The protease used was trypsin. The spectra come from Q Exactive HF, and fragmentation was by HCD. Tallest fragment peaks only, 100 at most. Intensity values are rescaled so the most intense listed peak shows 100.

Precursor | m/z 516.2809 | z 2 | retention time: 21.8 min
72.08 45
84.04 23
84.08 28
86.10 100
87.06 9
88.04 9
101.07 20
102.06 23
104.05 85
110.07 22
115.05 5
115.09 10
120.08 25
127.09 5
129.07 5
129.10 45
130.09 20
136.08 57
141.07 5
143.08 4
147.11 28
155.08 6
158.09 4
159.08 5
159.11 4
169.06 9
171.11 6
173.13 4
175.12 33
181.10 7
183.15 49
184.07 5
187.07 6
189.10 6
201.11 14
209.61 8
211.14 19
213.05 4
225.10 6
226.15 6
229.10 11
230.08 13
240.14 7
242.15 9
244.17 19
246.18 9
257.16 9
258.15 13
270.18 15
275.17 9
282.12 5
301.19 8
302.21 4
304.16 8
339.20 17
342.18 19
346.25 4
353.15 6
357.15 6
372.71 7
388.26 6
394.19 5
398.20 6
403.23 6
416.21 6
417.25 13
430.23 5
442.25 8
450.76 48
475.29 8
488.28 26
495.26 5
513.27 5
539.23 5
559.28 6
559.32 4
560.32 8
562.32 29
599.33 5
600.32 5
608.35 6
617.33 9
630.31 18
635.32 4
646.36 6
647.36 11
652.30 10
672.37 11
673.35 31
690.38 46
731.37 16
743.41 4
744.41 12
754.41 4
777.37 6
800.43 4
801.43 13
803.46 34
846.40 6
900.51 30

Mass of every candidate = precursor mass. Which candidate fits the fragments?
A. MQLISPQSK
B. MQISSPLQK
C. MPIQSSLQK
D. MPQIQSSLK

Candidate C: MPIQSSLQK. b and y ions matched in the spectrum: 3 for A, 5 for B, 11 for C and 7 for D.

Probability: 99%
Peak labels: imm. Q-NH3 at 84.04 | imm. K-NH3 at 84.08 | imm. L/I at 86.10 | imm. Q at 101.07 | imm. M at 104.05 | y1-H2O at 129.10 | y1-NH3 at 130.09 | y1 at 147.11 | a2 at 201.11 | b2 at 229.10 | y2-H2O at 257.16 | y2-NH3 at 258.15 | y2 at 275.17 | int PIQ at 339.20 | b3 at 342.18 | y3 at 388.26 | int IQSS at 416.21 | y8-NH3++ at 442.25 | y8++ at 450.76 | y4 at 475.29 | int PIQSS at 513.27 | y5 at 562.32 | y6-H2O at 672.37 | y6-NH3 at 673.35 | y6 at 690.38 | y7 at 803.46 | y8 at 900.51